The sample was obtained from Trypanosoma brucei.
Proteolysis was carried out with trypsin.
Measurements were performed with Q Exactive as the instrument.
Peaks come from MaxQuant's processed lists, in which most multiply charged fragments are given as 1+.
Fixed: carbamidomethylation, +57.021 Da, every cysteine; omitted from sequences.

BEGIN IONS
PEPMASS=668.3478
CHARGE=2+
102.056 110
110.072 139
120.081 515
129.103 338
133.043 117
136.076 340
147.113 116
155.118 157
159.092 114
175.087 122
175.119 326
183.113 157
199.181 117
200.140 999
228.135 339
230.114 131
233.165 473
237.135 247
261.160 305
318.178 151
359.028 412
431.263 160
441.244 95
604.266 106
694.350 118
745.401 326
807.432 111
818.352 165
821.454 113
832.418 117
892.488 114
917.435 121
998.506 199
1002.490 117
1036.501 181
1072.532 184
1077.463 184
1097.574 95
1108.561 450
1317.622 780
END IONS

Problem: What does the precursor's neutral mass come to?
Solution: With 1.00728 as the proton mass, (m/z − 1.00728) × 2 = 1334.681 Da.

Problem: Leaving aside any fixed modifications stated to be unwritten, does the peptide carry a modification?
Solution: Nope.

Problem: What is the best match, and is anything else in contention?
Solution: NISEAYNIIGNK
Conf.: 0.99
Alternative assignments: none in contention

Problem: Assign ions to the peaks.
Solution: 200.140 is a2, 1108.561 is y10, 136.076 is imm. Y, 228.135 is b2, 129.103 is y1-H2O, 261.160 is y2, 431.263 is y4, 318.178 is y3, 147.113 is y1, 892.488 is y8, 821.454 is y7, 102.056 is imm. E

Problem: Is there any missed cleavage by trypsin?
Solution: No, none.

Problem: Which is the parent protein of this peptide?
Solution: Chaperone protein DNAJ, putative (Tb11.03.0110, Q387E9), residues 123 to 134.

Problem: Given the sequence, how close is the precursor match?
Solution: Theoretical m/z = 668.3488, thus error = -1.5 ppm.

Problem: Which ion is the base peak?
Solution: The ion a2 gives the peak at m/z 200.140; it corresponds to the first 2 residues (NI), charge 1+, minus CO.